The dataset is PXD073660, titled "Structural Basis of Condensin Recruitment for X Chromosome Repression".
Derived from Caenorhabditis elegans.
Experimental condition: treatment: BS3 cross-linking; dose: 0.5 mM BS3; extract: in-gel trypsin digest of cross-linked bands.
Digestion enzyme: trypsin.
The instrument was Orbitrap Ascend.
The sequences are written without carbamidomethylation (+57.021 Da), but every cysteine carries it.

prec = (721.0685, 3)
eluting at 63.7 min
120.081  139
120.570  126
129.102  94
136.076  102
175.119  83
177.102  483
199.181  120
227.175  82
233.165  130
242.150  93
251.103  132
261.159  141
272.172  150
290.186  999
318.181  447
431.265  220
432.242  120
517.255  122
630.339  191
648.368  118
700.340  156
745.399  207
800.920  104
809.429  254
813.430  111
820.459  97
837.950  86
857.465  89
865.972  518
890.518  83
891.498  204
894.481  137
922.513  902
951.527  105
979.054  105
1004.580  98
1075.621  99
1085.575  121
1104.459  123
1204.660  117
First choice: no reliable match